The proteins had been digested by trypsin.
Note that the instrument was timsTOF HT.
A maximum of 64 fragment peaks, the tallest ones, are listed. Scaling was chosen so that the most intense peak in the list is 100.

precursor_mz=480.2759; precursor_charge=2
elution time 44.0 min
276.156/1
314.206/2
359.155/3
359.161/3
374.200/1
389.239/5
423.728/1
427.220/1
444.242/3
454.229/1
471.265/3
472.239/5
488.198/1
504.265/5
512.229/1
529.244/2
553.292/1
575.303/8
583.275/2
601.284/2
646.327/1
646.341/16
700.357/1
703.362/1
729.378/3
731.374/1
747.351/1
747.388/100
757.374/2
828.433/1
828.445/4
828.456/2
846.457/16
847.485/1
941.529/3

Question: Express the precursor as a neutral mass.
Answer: Applying (m/z − 1.00728) × 2 yields 958.537 Da.

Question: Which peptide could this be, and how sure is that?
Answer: IVTAADLEK
Reliability: 0.99

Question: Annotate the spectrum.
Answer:
mz,ion
276.156,y2
314.206,b3
359.155,internal TAAD
374.200,y7²⁺
389.239,y3
423.728,y8²⁺
471.265,parent-H2O²⁺
504.265,y4
553.292,b6-H2O
575.303,y5
646.341,y6
729.378,y7-H2O
747.388,y7
828.445,y8-H2O
846.457,y8

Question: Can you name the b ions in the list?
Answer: b3.

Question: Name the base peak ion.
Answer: Assignment for m/z 747.388: y7, i.e. the last 7 residues (TAADLEK), charge 1+.

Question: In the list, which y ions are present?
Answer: y2, y3, y4, y5, y6, y7 and y8.

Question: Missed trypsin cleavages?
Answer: Zero.